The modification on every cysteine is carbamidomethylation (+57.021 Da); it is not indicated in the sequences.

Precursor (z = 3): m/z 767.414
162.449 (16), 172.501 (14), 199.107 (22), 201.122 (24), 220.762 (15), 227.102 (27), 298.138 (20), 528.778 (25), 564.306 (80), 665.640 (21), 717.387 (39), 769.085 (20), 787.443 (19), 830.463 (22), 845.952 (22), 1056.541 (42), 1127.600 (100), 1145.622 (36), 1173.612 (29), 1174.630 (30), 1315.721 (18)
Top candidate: VVDRFVAGETVPEALDATAALR (confidence 60%)
Peak assignments: 199.107 int PE-28, 201.122 int TV, 227.102 int PE, 298.138 int PEA, 528.778 b(10)-18^2, 564.306 y(11)^2, 717.387 y(7), 787.443 b(7), 830.463 y(8), 1056.541 b(10)-18, 1127.600 y(11), 1145.622 a(11), 1173.612 b(11)

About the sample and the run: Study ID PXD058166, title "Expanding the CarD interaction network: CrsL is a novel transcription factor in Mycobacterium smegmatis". Taxonomy: Mycolicibacterium smegmatis. Recorded for this sample: material: cells; genotype: CarD-FLAG; treatment: anhydrotetracycline induction; dose: 1 ng/mL anhydrotetracycline; time: stationary phase (24 h); medium: Middlebrook 7H9 with 0.2% glycerol and 0.05% Tween 80; extract: anti-FLAG immunoprecipitation eluate. Protein cleavage by trypsin. Which instrument and fragmentation? Orbitrap Fusion Lumos and HCD.